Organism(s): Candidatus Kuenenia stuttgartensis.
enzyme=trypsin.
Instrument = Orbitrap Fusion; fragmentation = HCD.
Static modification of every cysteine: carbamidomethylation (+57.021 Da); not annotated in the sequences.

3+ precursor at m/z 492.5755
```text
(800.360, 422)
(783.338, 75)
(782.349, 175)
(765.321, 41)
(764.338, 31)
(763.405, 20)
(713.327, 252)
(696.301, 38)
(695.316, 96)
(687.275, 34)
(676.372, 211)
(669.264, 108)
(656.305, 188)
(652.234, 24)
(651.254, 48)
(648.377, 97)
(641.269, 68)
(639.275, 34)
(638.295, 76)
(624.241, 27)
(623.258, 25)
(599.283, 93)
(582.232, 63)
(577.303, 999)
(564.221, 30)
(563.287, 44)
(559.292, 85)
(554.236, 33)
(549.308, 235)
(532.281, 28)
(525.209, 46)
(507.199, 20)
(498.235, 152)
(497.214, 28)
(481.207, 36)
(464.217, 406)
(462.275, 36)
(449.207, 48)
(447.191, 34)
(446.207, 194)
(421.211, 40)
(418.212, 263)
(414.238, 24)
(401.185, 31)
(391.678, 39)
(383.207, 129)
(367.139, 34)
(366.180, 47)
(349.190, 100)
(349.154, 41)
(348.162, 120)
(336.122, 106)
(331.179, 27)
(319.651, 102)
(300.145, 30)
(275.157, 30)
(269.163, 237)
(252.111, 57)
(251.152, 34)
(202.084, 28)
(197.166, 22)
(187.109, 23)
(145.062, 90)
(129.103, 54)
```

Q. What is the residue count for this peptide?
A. Length: 14 residues.

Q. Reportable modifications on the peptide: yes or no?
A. No, nothing to report.

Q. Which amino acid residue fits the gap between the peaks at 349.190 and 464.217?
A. With a residue mass of 115.027, aspartate (D) matches the gap of 115.027.

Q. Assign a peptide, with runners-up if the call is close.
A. KGYDIVSGGTDNHL
Certainty: 99%

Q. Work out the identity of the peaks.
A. 145.062 -> internal SG | 187.109 -> internal VS | 202.084 -> internal SGG | 251.152 -> y2-18 | 252.111 -> internal NH | 269.163 -> y2 | 300.145 -> y5^2 | 319.651 -> y6-18^2 | 331.179 -> b3-18 | 336.122 -> internal GYD | 348.162 -> y7-18^2 | 349.190 -> b3 | 366.180 -> y3-17 | 367.139 -> internal DNH | 383.207 -> y3 | 391.678 -> y8-18^2 | 446.207 -> b4-18 | 447.191 -> b4-17 | 449.207 -> internal GYDI | 464.217 -> b4 | 481.207 -> y4-17 | 498.235 -> y4 | 549.308 -> a5 | 559.292 -> b5-18 | 577.303 -> b5 | 599.283 -> y5 | 638.295 -> y6-18 | 639.275 -> y6-17 | 648.377 -> a6 | 656.305 -> y6 | 676.372 -> b6 | 695.316 -> y7-18 | 696.301 -> y7-17 | 713.327 -> y7 | 763.405 -> b7 | 782.349 -> y8-18 | 783.338 -> y8-17 | 800.360 -> y8

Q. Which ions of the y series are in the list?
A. y2, y3, y4, y5, y6, y7 and y8.

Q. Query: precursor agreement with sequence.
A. The calculated m/z is 492.5757, so the error is -0.4 ppm.

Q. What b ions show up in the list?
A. b3, b4, b5, b6 and b7.